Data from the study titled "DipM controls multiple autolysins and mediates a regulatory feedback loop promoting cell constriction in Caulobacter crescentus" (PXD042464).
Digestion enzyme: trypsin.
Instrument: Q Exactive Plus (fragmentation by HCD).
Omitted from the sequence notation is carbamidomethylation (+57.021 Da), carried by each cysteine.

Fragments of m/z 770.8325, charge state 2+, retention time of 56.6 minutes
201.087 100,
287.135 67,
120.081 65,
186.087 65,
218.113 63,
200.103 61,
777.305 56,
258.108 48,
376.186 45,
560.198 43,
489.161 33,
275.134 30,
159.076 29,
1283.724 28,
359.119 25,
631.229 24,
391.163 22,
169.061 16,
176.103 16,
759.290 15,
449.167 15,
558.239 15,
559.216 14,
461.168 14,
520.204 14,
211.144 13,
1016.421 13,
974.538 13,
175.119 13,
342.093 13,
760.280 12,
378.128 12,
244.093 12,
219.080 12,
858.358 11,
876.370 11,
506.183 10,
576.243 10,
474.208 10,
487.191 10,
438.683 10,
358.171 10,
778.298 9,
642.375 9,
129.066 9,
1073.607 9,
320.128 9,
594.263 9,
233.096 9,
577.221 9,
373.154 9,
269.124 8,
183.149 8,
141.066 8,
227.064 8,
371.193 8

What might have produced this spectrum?
#1 QDDFAAEVASMTGQA - 99%

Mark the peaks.
120.08 [imm F], 141.07 [AS-H2O internal], 159.08 [AS internal], 186.09 [GQ internal], 200.10 [y2-H2O], 201.09 [y2-NH3], 218.11 [y2], 219.08 [SM internal], 227.06 [b2-NH3], 233.10 [MT internal], 244.09 [b2], 258.11 [y3-NH3], 269.12 [TGQ-H2O internal], 275.13 [y3], 287.14 [TGQ internal], 320.13 [SMT internal], 342.09 [b3-NH3], 358.17 [y4-H2O], 359.12 [b3], 371.19 [AAEV internal], 376.19 [y4], 378.13 [DDF internal], 391.16 [ASMT internal], 449.17 [DDFA internal], 489.16 [b4-NH3], 506.18 [b4], 559.22 [b5-H2O], 560.20 [b5-NH3], 576.24 [y6-H2O], 577.22 [b5], 594.26 [y6], 631.23 [b6-NH3], 759.29 [b7-H2O], 760.28 [b7-NH3], 777.31 [b7], 858.36 [b8-H2O], 876.37 [b8], 1016.42 [b10-H2O]